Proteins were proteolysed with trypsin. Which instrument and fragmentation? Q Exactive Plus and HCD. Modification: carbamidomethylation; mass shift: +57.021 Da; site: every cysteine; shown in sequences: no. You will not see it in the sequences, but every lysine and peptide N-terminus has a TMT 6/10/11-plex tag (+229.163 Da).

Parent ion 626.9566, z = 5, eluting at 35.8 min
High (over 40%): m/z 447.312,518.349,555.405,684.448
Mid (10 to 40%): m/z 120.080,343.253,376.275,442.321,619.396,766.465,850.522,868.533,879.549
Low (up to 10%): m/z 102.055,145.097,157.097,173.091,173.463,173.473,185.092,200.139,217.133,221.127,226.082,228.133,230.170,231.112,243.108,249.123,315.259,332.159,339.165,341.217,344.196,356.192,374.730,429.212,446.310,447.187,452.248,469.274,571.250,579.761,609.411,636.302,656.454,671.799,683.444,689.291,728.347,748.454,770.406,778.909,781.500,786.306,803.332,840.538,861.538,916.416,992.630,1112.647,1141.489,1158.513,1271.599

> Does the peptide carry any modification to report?
Nope.

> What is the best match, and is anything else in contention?
1) IVLEPSPFSDNQNLQNLLIFTAAK | 99%

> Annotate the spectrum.
684.45,b4
447.31,y2
518.35,y3
555.41,b3
619.40,y4
376.28,y1
868.53,b6
766.47,y5
442.32,b2
120.08,imm. F
343.25,b1
879.55,y6
850.52,b6-H2O
230.17,whole tag
748.45,y5-H2O
356.19,QNL internal
656.45,a4
243.11,NQ internal
341.22,NLL internal
102.06,imm. E
157.10,PS-CO internal
185.09,PS internal
861.54,y6-H2O
840.54,a6
231.11,FT-H2O internal
228.13,NL internal
447.19,PFSD internal
781.50,b5
429.21,PSPF internal
992.63,y7
200.14,NL-CO internal
145.10,TA-CO internal
469.27,LQNL internal
315.26,a1
221.13,FT-CO internal
249.12,FT internal
689.29,PFSDNQ internal
173.09,TA internal
1112.65,b8
332.16,SPF internal
374.73,y5-H2O++

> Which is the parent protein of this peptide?
Clathrin heavy chain (CTHT_0072960, G0SHQ1, Chaetomium thermophilum), residues 1019 to 1042.

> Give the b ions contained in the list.
b1, b2, b3, b4, b5, b6 and b8.

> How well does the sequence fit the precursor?
m/z (calc) = 626.9569; error = -0.4 ppm.

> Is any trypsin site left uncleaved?
There are none.